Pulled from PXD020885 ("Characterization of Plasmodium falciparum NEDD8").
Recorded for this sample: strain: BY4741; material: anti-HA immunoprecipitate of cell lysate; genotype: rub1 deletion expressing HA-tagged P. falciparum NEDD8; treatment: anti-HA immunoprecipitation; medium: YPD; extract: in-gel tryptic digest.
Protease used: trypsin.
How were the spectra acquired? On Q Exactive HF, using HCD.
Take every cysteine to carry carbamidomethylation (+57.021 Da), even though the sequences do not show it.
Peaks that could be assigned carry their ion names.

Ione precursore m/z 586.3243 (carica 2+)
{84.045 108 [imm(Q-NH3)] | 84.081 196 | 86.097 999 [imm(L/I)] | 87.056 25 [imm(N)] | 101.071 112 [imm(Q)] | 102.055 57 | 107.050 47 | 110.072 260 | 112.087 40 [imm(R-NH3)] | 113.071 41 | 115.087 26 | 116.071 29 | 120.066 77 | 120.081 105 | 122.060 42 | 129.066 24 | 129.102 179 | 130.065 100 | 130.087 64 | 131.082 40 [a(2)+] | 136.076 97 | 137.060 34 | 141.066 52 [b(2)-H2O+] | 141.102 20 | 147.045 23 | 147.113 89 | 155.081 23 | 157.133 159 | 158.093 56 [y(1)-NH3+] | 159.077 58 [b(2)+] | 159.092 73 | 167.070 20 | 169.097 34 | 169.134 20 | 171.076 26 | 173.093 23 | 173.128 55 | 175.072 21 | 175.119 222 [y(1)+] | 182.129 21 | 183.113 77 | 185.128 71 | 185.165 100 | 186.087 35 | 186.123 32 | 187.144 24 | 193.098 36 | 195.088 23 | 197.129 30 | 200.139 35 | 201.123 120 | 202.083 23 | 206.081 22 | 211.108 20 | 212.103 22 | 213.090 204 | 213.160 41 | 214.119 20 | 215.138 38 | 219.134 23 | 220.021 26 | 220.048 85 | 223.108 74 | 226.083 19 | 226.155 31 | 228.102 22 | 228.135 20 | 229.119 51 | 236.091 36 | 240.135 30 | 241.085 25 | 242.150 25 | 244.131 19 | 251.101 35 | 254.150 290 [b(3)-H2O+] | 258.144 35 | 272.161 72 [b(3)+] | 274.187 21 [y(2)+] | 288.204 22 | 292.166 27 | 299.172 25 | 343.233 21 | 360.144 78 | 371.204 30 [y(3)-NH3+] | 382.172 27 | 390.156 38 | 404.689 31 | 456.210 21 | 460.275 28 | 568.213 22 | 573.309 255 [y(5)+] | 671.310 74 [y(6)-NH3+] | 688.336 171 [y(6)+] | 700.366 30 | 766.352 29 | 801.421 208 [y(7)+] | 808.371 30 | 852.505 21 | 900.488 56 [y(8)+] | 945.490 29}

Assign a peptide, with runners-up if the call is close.
GTLVLDGQNVR (prob. 0.99)

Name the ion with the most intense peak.
Identity of m/z 86.097: imm(L/I) - the immonium ion of leucine or isoleucine.

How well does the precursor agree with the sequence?
Since the calculated m/z is 586.3251, the error works out to -1.4 ppm.

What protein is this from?
2-oxoglutarate dehydrogenase, mitochondrial (KGD1, P20967), residues 657 to 667.

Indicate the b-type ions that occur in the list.
b2 and b3.